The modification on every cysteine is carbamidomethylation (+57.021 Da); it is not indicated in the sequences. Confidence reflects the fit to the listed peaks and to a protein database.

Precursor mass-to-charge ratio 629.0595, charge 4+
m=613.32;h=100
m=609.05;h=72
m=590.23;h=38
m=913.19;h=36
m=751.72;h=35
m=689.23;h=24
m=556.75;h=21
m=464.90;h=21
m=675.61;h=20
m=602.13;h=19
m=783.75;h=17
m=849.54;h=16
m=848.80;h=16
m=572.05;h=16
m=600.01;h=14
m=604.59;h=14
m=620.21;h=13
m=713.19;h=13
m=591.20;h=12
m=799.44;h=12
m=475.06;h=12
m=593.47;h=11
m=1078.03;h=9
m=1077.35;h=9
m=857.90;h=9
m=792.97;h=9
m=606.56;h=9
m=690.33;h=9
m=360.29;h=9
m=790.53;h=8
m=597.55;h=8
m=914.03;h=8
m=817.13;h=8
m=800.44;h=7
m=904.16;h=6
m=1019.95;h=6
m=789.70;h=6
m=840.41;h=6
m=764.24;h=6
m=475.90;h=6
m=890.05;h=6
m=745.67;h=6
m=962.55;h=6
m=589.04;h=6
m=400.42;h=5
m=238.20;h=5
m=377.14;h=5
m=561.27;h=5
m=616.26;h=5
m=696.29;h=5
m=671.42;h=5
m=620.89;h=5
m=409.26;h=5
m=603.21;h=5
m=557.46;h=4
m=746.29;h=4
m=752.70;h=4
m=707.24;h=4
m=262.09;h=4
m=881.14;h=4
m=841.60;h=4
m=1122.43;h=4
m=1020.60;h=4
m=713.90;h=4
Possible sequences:
#1 M[+15.9949]NDIVKEFEDRGFVQVDDGRK, very strong
Modifications: oxidation on M1
Formula: C107H169N31O37S
Calculated monoisotopic mass: 2512.2016 Da
Bond coverage: 12 of 20
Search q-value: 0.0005
Species: Homo sapiens
Neutral mass: 2512.209 Da
Residues whose order the peaks leave open: M1-N2, K6-E7, F8-E9, D10-F13, G19-K21
Matched peaks: 360.29 = y3 | 475.06 = y4 | 238.20 = y4++ | 590.23 = y5 | 689.23 = y6 | 409.26 = y7++ | 696.29 = y12++ | 556.75 = y14+++ | 675.61 = y17+++ | 262.09 = b2 | 377.14 = b3 | 589.04 = b5 | 1122.43 = b9 | 799.44 = b13++ | 848.80 = b14++ | 913.19 = b15++ | 609.05 = b15+++ | 962.55 = b16++ | 1019.95 = b17++ | 1077.35 = b18++ | 790.53 = b13-H2O++ | 572.05 = b5-NH3 or y5-H2O | 751.72 = y19+++ or y13-H2O++ | 591.20 = y5 13C | 690.33 = y6 13C

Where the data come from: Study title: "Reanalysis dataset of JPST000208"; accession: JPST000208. This sample is of Homo sapiens origin. Recorded for this sample: material: cultured cells; health: colorectal cancer; mixed cell lines: SW480 (non-metastatic) and SW620 (metastatic). Proteolysis: trypsin. Instrument used: LTQ Orbitrap Velos. Fragments were measured at unit resolution, so match them within 0.5 m/z.